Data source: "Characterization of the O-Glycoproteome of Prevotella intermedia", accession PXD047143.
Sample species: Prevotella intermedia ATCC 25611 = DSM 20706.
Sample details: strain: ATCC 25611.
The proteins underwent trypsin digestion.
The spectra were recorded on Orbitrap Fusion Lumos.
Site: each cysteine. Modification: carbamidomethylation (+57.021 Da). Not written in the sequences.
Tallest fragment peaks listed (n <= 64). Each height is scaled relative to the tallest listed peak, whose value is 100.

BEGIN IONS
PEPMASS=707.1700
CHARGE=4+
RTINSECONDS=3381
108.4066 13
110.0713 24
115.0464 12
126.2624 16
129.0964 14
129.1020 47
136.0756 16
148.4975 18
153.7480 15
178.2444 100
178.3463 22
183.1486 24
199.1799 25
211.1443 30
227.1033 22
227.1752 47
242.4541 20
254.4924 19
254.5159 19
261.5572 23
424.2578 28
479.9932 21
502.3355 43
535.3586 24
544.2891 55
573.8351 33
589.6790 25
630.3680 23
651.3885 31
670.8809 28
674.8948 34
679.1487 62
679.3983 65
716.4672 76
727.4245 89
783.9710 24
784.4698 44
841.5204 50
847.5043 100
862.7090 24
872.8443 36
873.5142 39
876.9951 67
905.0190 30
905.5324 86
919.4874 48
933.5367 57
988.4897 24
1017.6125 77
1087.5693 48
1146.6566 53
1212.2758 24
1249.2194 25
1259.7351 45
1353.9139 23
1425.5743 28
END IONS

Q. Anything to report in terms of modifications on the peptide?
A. No, nothing to report.

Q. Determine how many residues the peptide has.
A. It contains 25 residues.

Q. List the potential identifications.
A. LPETIHVEPKPVIIIEGIMTLLNKK
Probability correct: 99%

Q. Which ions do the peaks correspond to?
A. 502.3355 [y(4)], 716.4672 [y(6)], 847.5043 [y(7)], 424.2578 [y(7) 2+], 1017.6125 [y(9)], 1146.6566 [y(10)], 573.8351 [y(10) 2+], 1259.7351 [y(11)], 630.3680 [y(11) 2+], 841.5204 [y(15) 2+], 211.1443 [b(2)], 919.4874 [b(8)], 670.8809 [b(12) 2+], 727.4245 [b(13) 2+], 783.9710 [b(14) 2+], 905.0190 [b(16) 2+], 933.5367 [b(17) 2+], 129.1020 [y(1)-H2O], 784.4698 [y(14)-NH3 2+], 183.1486 [a(2)], 199.1799 [II-CO internal], 227.1033 [PE internal], 227.1752 [II internal], 535.3586 [PKPVI internal], 110.0713 [imm H]

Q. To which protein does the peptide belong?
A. Uridine kinase (udk, A0A2G9IEV2), residues 96 to 120.

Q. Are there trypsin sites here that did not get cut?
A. 1, located after K24.

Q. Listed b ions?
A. b2, b8, b12, b13, b14, b16 and b17.

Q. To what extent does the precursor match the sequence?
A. Error in ppm: +0.3 (calculated m/z 707.1698).